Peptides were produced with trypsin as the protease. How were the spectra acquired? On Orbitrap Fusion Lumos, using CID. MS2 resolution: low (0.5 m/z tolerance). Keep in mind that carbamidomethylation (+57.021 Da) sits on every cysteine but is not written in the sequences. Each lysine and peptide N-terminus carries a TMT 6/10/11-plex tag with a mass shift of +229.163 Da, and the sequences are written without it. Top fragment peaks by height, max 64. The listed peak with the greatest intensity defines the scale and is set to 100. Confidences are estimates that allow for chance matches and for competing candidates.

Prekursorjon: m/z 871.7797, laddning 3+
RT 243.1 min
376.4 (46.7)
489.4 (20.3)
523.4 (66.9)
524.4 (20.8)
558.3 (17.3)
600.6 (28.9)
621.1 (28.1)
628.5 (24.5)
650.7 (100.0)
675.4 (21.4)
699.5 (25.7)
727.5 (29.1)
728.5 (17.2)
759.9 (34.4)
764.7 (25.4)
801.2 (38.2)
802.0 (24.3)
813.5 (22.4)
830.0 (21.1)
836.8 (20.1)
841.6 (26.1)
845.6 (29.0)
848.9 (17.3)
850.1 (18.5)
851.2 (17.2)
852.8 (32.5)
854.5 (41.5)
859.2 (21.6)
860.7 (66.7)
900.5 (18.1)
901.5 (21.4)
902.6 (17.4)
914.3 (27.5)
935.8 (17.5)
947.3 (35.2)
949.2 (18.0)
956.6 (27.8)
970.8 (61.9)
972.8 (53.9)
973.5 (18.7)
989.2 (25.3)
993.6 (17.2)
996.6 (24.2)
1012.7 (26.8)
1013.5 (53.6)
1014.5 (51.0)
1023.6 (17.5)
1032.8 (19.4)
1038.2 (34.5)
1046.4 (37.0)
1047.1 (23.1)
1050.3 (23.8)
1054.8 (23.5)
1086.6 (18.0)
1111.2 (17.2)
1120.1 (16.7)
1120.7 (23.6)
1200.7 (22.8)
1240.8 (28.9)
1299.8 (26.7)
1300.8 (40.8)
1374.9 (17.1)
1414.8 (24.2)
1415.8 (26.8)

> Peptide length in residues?
A total of 18 residues.

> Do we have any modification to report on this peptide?
None.

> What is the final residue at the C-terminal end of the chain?
K, that is, lysine.

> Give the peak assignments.
650.7 (b9^2) | 523.4 (y2) | 972.8 (b15^2) | 1013.5 (y7) | 376.4 (y1) | 801.2 (b11^2) | 1046.4 (b16^2) | 727.5 (y4) | 600.6 (y8^2 or a3) | 956.6 (y6) | 1415.8 (b10 M+1) | 1299.8 (b9) | 841.6 (y5) | 699.5 (b4) | 764.7 (y11^2) | 628.5 (b3) | 1414.8 (b10) | 1200.7 (b8) | 813.5 (b5) | 524.4 (y2 M+1) | 900.5 (b6) | 1086.6 (b7) | 949.2 (y14-H2O^2) | 728.5 (y4 M+1) | 993.6 (y15^2)

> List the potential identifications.
- WLVANSWNVDWGDNGFFK (very high)

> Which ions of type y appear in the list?
y1, y2, y4, y5, y6, y7, y11 and y15.

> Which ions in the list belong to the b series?
b3, b4, b5, b6, b7, b8, b9, b10, b11, b15 and b16.

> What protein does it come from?
Cathepsin B (Ctsb, P00787), residues 294 to 311.

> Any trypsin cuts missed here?
None.